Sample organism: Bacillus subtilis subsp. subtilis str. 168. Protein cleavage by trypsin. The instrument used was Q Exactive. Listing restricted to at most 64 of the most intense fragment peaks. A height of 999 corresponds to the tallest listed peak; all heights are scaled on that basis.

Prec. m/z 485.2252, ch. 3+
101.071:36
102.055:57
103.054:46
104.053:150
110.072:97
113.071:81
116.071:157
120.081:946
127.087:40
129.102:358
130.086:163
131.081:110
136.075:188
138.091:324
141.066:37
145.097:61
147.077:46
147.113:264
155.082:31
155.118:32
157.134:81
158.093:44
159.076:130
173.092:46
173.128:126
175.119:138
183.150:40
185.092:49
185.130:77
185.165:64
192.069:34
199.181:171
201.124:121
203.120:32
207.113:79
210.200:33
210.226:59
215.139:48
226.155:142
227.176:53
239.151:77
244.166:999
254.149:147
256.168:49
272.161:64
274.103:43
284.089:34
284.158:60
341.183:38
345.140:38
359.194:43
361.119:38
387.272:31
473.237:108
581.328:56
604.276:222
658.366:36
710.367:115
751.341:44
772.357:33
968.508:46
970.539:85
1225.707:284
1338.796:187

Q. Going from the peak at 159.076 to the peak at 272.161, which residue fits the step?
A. The gap is 113.085, which matches leucine or isoleucine (L/I), residue mass 113.084.

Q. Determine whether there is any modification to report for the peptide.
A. The answer is no.

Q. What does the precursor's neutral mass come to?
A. A neutral mass of 1452.654 Da follows from (m/z − 1.00728) × 3.

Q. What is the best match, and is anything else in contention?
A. GTIATGDSFMNDPK [0.99]

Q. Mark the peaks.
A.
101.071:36 [unassigned]
102.055:57 [unassigned]
103.054:46 [unassigned]
104.053:150 [imm. M]
110.072:97 [unassigned]
113.071:81 [unassigned]
116.071:157 [unassigned]
120.081:946 [imm. F]
127.087:40 [unassigned]
129.102:358 [y1-H2O]
130.086:163 [y1-NH3]
131.081:110 [a2]
136.075:188 [unassigned]
138.091:324 [unassigned]
141.066:37 [b2-H2O]
145.097:61 [internal AT-CO]
147.077:46 [unassigned]
147.113:264 [y1]
155.082:31 [internal AT-H2O]
155.118:32 [unassigned]
157.134:81 [internal IA-CO]
158.093:44 [unassigned]
159.076:130 [b2]
173.092:46 [internal AT]
173.128:126 [unassigned]
175.119:138 [unassigned]
183.150:40 [unassigned]
185.092:49 [unassigned]
185.130:77 [internal IA]
185.165:64 [unassigned]
192.069:34 [unassigned]
199.181:171 [unassigned]
201.124:121 [unassigned]
203.120:32 [unassigned]
207.113:79 [unassigned]
210.200:33 [unassigned]
210.226:59 [unassigned]
215.139:48 [internal TI]
226.155:142 [y2-H2O]
227.176:53 [unassigned]
239.151:77 [unassigned]
244.166:999 [y2]
254.149:147 [b3-H2O]
256.168:49 [unassigned]
272.161:64 [b3]
274.103:43 [internal TGD]
284.089:34 [unassigned]
284.158:60 [unassigned]
341.183:38 [y3-H2O]
345.140:38 [internal ATGD]
359.194:43 [y3]
361.119:38 [internal MND]
387.272:31 [unassigned]
473.237:108 [y4]
581.328:56 [unassigned]
604.276:222 [y5]
658.366:36 [unassigned]
710.367:115 [unassigned]
751.341:44 [y6]
772.357:33 [unassigned]
968.508:46 [unassigned]
970.539:85 [unassigned]
1225.707:284 [unassigned]
1338.796:187 [unassigned]

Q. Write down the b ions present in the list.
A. b2 and b3.

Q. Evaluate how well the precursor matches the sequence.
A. We calculate m/z 485.2258, so the error is -1.2 ppm.

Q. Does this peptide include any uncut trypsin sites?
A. Count: 0.

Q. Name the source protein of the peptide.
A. 5'-methylthioadenosine/S-adenosylhomocysteine nucleosidase (mtnN, O32028), residues 144 to 157.